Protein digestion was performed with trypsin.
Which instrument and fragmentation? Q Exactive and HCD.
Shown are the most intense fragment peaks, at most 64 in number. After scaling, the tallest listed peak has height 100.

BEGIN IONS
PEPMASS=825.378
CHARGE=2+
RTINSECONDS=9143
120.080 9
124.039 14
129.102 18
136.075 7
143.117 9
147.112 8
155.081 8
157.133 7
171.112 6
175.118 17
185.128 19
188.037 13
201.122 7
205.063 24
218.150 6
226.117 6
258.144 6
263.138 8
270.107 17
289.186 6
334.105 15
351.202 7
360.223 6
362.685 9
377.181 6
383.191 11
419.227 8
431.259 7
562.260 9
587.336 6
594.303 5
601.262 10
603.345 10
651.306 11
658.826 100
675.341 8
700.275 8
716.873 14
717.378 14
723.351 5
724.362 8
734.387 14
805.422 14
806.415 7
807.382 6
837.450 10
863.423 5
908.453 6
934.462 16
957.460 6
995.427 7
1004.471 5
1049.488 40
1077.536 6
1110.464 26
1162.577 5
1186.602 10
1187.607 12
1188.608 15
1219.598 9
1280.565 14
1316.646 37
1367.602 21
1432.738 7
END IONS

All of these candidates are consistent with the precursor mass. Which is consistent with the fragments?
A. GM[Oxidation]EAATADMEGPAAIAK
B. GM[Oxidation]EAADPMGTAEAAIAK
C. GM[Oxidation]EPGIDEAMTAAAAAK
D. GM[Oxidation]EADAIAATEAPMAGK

Best fit: C
Tally of matched b and y ions: 7 for A, 7 for B, 18 for C and 6 for D.

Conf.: high, 99%
Identified fragments:
129.102 y1-H2O+
143.117 int GI-CO
147.112 y1+
155.081 int PG
171.112 int GI
201.122 y2-NH3+
205.063 b2+
218.150 y2+
270.107 b3-CH4SO+
289.186 y3+
334.105 b3+
360.223 y4+
383.191 int PGID
431.259 y5+
601.262 b6+
603.345 y7+
658.826 y14++
723.351 y15++
734.387 y8+
805.422 y9+
934.462 y10+
1049.488 y11+
1162.577 y12+
1219.598 y13+
1316.646 y14+